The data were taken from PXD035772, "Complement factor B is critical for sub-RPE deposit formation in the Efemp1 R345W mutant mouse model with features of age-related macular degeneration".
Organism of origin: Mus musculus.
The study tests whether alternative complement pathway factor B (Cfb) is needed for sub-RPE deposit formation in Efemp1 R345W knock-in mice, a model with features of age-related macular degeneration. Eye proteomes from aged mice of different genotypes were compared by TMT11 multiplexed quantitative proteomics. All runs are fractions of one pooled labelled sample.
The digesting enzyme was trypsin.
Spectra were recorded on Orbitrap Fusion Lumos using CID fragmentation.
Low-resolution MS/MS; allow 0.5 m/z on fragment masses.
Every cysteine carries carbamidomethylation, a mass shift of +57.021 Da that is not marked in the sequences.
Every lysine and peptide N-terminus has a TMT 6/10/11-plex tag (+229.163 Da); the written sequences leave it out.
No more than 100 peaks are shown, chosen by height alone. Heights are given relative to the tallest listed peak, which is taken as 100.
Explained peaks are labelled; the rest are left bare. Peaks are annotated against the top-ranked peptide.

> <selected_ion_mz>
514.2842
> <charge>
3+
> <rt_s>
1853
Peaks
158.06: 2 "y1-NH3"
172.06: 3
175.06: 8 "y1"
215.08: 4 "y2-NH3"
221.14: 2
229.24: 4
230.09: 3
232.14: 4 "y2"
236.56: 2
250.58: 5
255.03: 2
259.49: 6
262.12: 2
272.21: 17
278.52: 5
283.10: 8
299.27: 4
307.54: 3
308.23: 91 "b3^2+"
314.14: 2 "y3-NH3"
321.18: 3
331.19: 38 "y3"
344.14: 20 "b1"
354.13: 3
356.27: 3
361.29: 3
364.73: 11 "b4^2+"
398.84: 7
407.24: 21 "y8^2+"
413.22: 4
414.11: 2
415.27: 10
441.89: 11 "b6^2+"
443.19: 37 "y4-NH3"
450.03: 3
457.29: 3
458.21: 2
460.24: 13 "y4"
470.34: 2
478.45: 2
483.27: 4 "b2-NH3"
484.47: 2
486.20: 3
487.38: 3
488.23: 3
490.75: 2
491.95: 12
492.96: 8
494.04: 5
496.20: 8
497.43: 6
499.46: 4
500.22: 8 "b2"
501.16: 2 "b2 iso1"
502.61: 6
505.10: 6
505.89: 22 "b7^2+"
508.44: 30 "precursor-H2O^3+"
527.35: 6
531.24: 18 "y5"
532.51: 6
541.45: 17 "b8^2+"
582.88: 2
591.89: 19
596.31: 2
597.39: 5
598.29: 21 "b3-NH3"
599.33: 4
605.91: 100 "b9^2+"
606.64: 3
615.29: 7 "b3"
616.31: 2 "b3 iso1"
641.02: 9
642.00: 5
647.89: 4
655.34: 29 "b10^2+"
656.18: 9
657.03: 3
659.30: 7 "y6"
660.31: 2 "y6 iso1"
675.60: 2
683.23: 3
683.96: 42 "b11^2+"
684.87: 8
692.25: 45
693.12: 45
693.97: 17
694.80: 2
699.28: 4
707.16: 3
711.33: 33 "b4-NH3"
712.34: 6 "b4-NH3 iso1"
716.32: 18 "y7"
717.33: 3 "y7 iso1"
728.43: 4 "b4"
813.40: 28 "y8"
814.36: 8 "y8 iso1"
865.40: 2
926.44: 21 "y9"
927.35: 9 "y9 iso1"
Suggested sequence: NRDLPGQAEVGR [99%]
Modified residues: only the fixed ones
Monoisotopic mass: 1539.8320 Da
Share of listed intensity explained: 64%
Species: Mus musculus
Stretches of unproven order: none